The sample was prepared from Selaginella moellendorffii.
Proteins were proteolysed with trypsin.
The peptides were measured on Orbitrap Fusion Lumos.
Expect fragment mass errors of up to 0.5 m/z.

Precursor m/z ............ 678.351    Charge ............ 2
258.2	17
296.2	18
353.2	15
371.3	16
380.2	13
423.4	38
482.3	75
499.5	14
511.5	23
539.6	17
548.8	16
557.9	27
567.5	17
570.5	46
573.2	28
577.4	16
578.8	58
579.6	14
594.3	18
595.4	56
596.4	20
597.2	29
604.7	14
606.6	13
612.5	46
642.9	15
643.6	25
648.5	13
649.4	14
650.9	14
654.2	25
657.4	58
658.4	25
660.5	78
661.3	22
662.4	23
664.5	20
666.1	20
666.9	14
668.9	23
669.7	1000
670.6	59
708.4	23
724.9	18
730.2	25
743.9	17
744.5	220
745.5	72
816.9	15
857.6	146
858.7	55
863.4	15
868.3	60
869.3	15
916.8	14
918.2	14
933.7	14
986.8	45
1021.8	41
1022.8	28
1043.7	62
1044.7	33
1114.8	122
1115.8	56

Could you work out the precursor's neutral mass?
1354.687 Da, the result of (m/z minus 1.00728) times 2.

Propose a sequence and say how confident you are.
- QIAGEISSFFTR (prob. 99%)

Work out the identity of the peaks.
* 669.7 = p-H2O++
* 744.5 = y6+
* 857.6 = y7+
* 1114.8 = y10+
* 482.3 = b5-NH3+
* 745.5 = y6+ iso1
* 1043.7 = y9+
* 657.4 = y5+
* 1115.8 = y10+ iso1
* 595.4 = b6-NH3+
* 858.7 = y7+ iso1
* 612.5 = b6+
* 570.5 = y4+
* 986.8 = y8+
* 423.4 = y3+
* 1044.7 = y9+ iso1
* 658.4 = y5+ iso1
* 596.4 = b6-NH3+ iso1
* 933.7 = b9+

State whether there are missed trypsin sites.
The peptide contains none.

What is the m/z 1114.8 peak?
Ion y10+ is the peak at m/z 1114.8: the last 10 residues (AGEISSFFTR), charge 1+.

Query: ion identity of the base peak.
The signal at m/z 669.7 is annotated p-H2O++: the whole peptide after loss of water.